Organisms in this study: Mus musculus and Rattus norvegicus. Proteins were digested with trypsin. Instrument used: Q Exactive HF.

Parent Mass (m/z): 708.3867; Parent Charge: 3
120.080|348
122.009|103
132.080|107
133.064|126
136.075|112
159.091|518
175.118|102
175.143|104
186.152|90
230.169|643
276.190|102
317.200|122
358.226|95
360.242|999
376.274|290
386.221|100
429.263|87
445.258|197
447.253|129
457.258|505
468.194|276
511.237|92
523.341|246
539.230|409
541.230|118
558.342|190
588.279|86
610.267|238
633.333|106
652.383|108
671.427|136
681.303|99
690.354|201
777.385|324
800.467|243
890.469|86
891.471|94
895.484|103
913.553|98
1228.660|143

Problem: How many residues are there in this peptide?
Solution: 14 residues.

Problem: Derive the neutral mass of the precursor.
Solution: First m/z − 1.00728, then × 3: 2122.138 Da.

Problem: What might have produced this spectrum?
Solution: [+229.1629]-QSILELGEEWGEFK[+229.1629]
Estimated confidence: 0.90

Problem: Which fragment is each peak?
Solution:
- tag ion, 230.169
- imm(W), 159.091
- imm(F), 120.080
- y1, 376.274
- y2, 523.341
- b5, 800.467
- b2, 445.258
- b3, 558.342
- b9, 1228.660
- b4, 671.427
- y3, 652.383
- y5, 895.484
- b6, 913.553
- b1, 358.226

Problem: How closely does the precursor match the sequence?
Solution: A theoretical m/z of 708.3857 puts the error at +1.4 ppm.

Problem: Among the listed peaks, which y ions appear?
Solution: y1, y2, y3 and y5.

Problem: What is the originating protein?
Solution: Branched-chain-amino-acid aminotransferase, cytosolic (Bcat1, P54690, Rattus norvegicus), residues 317 to 330 (not unique: other genes encoding it, 1).